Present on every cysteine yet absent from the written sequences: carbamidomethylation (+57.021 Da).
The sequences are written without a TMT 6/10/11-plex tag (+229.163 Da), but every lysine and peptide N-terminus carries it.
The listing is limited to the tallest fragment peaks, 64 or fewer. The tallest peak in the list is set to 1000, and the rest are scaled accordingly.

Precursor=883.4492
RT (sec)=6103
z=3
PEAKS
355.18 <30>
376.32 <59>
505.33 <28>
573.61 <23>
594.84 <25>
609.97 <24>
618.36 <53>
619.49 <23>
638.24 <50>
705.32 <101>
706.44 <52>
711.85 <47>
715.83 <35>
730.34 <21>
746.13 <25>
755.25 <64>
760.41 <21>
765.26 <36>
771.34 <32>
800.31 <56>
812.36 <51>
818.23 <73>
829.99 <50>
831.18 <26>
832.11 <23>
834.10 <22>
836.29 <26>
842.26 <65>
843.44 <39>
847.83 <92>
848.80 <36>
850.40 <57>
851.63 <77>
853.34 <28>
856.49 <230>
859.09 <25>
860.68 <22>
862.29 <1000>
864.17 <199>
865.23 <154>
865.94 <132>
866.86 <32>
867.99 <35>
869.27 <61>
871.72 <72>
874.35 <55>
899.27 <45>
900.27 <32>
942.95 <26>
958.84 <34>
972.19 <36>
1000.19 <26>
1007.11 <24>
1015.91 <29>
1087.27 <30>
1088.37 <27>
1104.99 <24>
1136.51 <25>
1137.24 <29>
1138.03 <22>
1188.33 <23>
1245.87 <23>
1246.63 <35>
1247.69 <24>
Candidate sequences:
#1 CM[+15.9949]VEVPQELETSTGHSLEK (99%)
Modified residues: oxidation on M2; Molecular formula: C106[13C]8H188N26[15N]2O39S2; Theoretical neutral mass: 2647.3239 Da; Precursor mass error: +0.7 ppm; Share of listed intensity explained: 18%; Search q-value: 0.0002; Species: Homo sapiens; Precursor neutral mass: 2647.326 Da; Order taken from the database: C1-E4, P6-E8, L9-E10, T11-T13, L17-K19
Interpreted peaks: 618.36 y3; 705.32 y4; 842.26 y5; 899.27 y6; 594.84 y9++; 715.83 y11++; 765.26 b4; 864.17 b5; 1015.91 b16++; 619.49 y3 isotope; 706.44 y4 isotope; 843.44 y5 isotope; 900.27 y6 isotope

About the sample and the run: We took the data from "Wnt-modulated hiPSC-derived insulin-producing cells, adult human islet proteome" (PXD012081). The sample was obtained from Homo sapiens. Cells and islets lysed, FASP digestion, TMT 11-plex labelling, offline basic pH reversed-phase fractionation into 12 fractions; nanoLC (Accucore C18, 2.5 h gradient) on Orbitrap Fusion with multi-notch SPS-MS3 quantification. Experimental condition: run type: fraction series; material: hiPSC-derived pancreatic endocrine cells and adult pancreatic islets (mixed in TMT pool); extract: basic pH reversed-phase peptide fraction. The digest was prepared with trypsin. Data were collected with CID fragmentation on Orbitrap Fusion. Expect fragment mass errors of up to 0.5 m/z.